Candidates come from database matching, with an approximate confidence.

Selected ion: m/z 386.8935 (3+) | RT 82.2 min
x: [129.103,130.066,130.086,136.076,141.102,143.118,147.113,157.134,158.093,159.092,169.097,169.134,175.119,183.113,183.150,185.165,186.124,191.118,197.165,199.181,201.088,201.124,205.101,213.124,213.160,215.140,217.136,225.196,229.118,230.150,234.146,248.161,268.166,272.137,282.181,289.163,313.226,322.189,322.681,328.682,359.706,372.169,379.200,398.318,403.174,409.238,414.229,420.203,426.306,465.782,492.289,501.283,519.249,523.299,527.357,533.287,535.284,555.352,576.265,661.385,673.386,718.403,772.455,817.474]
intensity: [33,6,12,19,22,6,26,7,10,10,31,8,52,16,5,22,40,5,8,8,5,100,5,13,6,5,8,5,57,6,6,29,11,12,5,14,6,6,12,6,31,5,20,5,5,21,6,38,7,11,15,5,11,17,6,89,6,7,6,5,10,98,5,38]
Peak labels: y1 +R at 175.119 | y2 +N at 289.163 | y3 +M at 420.203 | y4 +L at 533.287 | y5 +K[Carbamidomethyl] at 718.403 | y5(2+) at 359.706 | y6 +V at 817.474 | y6(2+) at 409.238 | y7(2+) +L at 465.782 | y8(2+) +D at 523.299 | b2 +ID at 229.118 | y1-NH3 at 158.093 | y2-NH3 at 272.137 | y3-NH3 at 403.174 | a2 at 201.124 | internal LV-CO at 185.165 | internal LV at 213.160
Peptide call: IDLVK[Carbamidomethyl]LMNR - probable
Modified residues: carbamidomethylation on K5; Theoretical neutral mass: 1157.6591 Da; Cleavages seen: 8 of 8; Measured neutral mass: 1157.659 Da; Order taken from the database: none

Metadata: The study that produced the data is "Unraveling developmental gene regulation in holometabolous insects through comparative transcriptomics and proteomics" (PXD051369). Taxon: Bombyx mori. Recorded for this sample: material: whole animal; time: egg, freshly laid (white); stage: egg. Protein digestion was performed with trypsin. Fragmentation: HCD; instrument: Orbitrap Exploris 480.